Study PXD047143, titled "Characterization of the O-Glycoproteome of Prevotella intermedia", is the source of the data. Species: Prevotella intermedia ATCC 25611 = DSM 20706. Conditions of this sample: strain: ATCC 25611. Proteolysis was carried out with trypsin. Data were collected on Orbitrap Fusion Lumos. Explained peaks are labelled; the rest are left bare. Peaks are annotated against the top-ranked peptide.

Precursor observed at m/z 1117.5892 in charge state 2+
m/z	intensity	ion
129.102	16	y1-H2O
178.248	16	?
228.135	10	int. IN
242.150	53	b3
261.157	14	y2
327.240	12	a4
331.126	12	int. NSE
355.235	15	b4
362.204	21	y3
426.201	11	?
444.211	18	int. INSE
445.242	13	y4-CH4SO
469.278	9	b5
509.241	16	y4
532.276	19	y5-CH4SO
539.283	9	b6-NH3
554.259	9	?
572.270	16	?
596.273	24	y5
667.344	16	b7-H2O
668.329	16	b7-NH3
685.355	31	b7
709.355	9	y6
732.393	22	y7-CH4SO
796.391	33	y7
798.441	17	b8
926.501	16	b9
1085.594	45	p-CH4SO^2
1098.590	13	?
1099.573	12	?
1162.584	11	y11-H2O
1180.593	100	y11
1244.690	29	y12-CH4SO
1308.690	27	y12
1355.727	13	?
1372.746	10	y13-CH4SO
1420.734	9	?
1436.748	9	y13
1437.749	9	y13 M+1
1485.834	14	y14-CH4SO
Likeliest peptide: AGIINSELQKPTSVSLSM(+15.99)TNK (very high, 99%)
Modified residues: oxidation on M18
Chemical formula: C94H164N26O34S
Error: +0.6 ppm
Cleavages seen: 13 of 20
Observed mass: 2233.164 Da
Termini: one end was not made by the enzyme